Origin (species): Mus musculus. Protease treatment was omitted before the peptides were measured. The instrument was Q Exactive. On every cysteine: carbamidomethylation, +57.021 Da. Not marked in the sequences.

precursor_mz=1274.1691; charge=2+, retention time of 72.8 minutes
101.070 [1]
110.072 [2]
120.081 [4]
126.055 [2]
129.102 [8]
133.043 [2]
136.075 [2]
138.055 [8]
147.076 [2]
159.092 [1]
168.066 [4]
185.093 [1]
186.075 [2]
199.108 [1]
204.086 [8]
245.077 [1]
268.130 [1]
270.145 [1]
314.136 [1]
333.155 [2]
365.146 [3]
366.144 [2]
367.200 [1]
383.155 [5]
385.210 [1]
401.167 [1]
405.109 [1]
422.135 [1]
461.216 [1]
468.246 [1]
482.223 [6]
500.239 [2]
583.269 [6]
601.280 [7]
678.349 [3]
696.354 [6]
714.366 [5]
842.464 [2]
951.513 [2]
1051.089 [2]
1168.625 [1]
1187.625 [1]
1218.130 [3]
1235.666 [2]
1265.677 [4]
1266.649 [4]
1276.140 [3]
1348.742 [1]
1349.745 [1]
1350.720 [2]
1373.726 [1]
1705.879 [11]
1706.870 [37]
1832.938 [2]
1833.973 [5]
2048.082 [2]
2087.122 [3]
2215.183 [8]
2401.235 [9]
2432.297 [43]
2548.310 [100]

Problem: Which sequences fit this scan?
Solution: DPTSVTLKPMEIRTFLASVQWQ (prob. 0.99)

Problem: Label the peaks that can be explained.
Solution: 2432.297 y21; 1705.879 y14; 2401.235 b21; 2215.183 b20; 601.280 b6; 482.223 b5-H2O; 696.354 b7-H2O; 583.269 b6-H2O; 714.366 b7; 383.155 b4-H2O; 1833.973 y15; 120.081 imm. F; 1265.677 parent-NH3++; 2087.122 b19; 333.155 y2; 500.239 b5; 147.076 y1; 1235.666 y10; 2048.082 y17; 842.464 b8; 101.070 imm. Q; 1349.745 y11 iso1; 159.092 imm. W; 461.216 y3; 1348.742 y11; 314.136 b3; 185.093 a2; 385.210 int(PTSV); 401.167 b4

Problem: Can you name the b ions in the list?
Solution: b3, b4, b5, b6, b7, b8, b19, b20 and b21.

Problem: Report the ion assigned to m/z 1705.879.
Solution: m/z 1705.879 is labelled y14, which refers to the last 14 residues (PMEIRTFLASVQWQ), charge 1+.

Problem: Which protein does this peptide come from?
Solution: Lysosomal alpha-mannosidase (Man2b1, O09159), residues 987 to 1008.

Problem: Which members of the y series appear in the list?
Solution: y1, y2, y3, y10, y11, y14, y15, y17 and y21.